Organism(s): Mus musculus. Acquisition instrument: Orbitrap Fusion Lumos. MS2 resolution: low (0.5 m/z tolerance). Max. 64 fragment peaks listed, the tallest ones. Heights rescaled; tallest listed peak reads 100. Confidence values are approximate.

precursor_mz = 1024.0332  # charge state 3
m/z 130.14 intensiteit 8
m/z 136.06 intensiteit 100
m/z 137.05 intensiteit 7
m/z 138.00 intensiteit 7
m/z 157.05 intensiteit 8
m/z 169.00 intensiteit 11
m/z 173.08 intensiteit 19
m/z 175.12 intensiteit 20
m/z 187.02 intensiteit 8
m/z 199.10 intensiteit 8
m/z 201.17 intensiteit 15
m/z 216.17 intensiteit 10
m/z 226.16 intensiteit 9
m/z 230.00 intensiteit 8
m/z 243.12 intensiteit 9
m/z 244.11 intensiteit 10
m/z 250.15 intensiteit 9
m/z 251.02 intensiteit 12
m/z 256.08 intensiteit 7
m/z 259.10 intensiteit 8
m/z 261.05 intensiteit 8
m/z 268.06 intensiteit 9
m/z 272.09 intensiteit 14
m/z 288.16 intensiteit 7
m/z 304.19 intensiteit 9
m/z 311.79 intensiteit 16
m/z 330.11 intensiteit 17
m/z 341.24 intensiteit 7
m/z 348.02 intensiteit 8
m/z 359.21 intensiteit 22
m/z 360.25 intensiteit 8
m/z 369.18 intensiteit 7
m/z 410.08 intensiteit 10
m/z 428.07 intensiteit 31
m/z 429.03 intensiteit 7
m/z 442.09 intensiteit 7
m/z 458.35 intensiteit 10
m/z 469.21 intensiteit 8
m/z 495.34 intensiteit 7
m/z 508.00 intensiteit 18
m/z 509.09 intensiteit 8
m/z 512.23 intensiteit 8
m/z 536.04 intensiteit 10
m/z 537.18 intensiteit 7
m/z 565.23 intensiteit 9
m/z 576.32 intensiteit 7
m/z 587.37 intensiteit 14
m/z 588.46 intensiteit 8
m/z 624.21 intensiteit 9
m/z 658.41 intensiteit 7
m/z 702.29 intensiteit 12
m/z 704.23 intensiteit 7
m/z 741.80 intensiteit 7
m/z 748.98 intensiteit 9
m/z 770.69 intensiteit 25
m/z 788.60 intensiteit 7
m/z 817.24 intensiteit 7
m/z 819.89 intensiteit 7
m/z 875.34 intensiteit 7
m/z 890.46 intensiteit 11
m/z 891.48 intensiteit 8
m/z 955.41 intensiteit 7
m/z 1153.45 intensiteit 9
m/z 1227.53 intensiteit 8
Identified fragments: no ion series assigned
Putative IDs: unknown